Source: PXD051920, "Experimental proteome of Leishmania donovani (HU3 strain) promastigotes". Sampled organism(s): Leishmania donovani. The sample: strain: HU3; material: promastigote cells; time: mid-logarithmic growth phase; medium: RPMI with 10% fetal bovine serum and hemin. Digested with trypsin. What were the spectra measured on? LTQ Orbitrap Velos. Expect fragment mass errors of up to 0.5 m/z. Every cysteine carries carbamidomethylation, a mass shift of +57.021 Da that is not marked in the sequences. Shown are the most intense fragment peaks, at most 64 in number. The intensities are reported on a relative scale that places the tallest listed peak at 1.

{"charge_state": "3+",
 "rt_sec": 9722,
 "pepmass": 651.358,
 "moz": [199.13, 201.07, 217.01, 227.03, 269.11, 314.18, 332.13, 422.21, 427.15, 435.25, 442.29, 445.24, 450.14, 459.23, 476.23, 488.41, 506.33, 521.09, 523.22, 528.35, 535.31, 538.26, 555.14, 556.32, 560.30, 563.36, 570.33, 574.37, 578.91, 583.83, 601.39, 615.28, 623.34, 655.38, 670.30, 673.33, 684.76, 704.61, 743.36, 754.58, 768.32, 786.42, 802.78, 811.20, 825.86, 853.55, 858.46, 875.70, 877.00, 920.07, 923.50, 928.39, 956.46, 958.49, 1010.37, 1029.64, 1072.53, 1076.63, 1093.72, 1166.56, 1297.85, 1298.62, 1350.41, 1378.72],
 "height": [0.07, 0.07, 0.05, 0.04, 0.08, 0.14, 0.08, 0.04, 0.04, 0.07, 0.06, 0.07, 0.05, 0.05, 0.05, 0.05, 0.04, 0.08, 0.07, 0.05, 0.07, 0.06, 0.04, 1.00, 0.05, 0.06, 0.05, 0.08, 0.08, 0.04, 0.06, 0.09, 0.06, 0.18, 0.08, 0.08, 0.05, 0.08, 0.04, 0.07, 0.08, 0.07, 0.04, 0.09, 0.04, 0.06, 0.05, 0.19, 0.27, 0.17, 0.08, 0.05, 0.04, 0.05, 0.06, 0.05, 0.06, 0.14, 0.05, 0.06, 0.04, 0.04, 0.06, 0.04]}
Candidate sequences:
- ISMLEVLHTCIVPNAVR: confident, 99%
Calculated monoisotopic mass: 1951.0383 Da; Matched intensity: 46%; Bonds covered: 12 of 16; Observed mass: 1951.052 Da; Residues the ladder does not order: C10-I11, N14-R17
Fragment matches:
556.32  y(5)
655.38  y(6)
920.07  y(16)++
314.18  b(3)-H2O
811.20  y(14)++
673.33  b(6)
578.91  y(15)-H2O+++ or y(15)-NH3+++
332.13  b(3)
923.50  b(8)
574.37  b(5)
786.42  b(7)
201.07  b(2)
754.58  y(13)++
445.24  b(4)
442.29  y(4)-NH3
538.26  y(5)-H2O
1029.64  y(9)
459.23  y(4)
928.39  y(8)